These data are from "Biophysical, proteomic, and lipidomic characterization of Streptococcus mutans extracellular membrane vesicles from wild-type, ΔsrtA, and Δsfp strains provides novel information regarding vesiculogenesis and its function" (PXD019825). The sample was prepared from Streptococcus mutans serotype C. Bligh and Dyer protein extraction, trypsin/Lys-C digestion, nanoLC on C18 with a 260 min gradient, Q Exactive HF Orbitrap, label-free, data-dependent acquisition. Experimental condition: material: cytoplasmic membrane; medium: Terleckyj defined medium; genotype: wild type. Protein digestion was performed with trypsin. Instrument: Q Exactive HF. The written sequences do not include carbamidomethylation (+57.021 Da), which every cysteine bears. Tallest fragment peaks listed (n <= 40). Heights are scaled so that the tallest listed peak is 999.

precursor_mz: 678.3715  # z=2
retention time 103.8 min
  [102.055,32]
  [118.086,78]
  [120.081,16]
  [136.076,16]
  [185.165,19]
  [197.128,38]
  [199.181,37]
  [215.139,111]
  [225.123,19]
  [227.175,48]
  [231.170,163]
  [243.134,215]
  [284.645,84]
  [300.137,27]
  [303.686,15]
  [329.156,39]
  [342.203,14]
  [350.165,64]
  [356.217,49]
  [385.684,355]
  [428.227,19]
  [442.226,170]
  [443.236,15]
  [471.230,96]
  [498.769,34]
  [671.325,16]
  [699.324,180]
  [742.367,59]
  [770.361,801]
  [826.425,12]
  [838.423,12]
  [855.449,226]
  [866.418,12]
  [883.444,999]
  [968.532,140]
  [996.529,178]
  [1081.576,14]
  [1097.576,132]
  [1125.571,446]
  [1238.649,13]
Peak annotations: y1 +V (118.086), y2 +L (231.170), b3 +RGD (329.156), b5 +AA (471.230), b6++ +P (284.645), b7 +M (699.324), b7++ (350.165), b8 +A (770.361), b8++ (385.684), b9 +I (883.444), b9++ (442.226), b10 +I (996.529), b10++ (498.769), b11 +E (1125.571), b12 +L (1238.649), y3-H2O (342.203), b9-NH3 (866.418), a5 (443.236), a7 (671.325), a8 (742.367), a9 (855.449), a10 (968.532), a11 (1097.576), internal II-CO (199.181), internal IE-CO (215.139), internal IE-H2O (225.123), internal II (227.175), internal IE (243.134), internal APM (300.137), internal IIE (356.217), imm(E) (102.055)
Candidates:
#1 RGDAAPMAIIELV - near certain
Calculated mass: 1354.7279 Da | Bond coverage: 9 of 12 | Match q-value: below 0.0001 | Protein: Large ribosomal subunit protein bL17 (rplQ, Q8DS37) | Position in protein: 116-128 | Neutral mass: 1354.728 Da